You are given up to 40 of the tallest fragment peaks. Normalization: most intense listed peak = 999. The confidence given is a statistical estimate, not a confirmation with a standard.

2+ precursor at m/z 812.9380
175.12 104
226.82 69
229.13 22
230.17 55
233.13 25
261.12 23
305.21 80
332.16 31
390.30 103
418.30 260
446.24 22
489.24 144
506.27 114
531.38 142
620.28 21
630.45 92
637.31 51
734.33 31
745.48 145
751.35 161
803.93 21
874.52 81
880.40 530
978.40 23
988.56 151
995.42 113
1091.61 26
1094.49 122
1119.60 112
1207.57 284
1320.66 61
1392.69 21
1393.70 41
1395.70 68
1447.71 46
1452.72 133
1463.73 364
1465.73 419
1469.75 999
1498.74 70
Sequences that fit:
1) [TMTpro]-ILVDENMPYAR	0.99
Elemental formula: C66[13C]7H118N16[15N]2O21S
Theoretical neutral mass: 1623.8615 Da
Error: -0.0 ppm
Intensity explained: 56%
Backbone bonds with an ion: 8 of 10
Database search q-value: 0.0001
Ion assignments:
y7: 880.40
y10: 1207.57
b1: 418.30
y6: 751.35
b6: 988.56
b4: 745.48
y4-NH3: 489.24
b2: 531.38
y9: 1094.49
y4: 506.27
y8: 995.42
b7: 1119.60
y1: 175.12
a1: 390.30
b3: 630.45
b5: 874.52
cleaved tag: 305.21
y5: 637.31
y6-NH3: 734.33
PYA internal: 332.16
a7: 1091.61
PY-CO internal: 233.13
PY internal: 261.12
y8-NH3: 978.40
y2-NH3: 229.13
y5-NH3: 620.28
parent-H2O(2+): 803.93

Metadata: The digest was prepared with trypsin. Run on Orbitrap Fusion Lumos.